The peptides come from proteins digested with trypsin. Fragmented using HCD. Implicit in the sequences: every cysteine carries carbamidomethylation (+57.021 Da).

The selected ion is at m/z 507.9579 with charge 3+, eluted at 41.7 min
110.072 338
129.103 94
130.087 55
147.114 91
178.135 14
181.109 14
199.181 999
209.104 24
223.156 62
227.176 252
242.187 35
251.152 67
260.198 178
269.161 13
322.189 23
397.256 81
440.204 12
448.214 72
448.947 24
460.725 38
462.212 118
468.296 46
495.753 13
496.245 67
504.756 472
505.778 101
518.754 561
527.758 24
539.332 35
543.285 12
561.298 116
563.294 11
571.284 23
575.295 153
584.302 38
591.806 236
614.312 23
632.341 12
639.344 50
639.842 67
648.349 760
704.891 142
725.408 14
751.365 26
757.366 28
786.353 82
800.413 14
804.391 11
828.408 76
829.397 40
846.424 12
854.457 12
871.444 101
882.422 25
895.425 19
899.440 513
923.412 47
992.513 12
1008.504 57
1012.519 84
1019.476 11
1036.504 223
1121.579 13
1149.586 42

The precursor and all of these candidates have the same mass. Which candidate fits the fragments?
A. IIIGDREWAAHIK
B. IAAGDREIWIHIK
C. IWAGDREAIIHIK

A (IIIGDREWAAHIK). Tally of matched b and y ions: 13 for A, 5 for B and 7 for C.

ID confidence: 99%
Peak identities: imm. H at 110.072, y1-H2O at 129.103, y1-NH3 at 130.087, y1 at 147.114, int. AH-CO at 181.109, a2 at 199.181, int. AH at 209.104, int. HI-CO at 223.156, b2 at 227.176, y2-H2O at 242.187, int. HI at 251.152, y2 at 260.198, int. AHI at 322.189, y3 at 397.256, y4 at 468.296, y8 2+ at 505.778, y5 at 539.332, y9 2+ at 563.294, y10 2+ at 591.806, y11-H2O 2+ at 639.344, y11-NH3 2+ at 639.842, y11 2+ at 648.349, y12 2+ at 704.891, y6 at 725.408, y7 at 854.457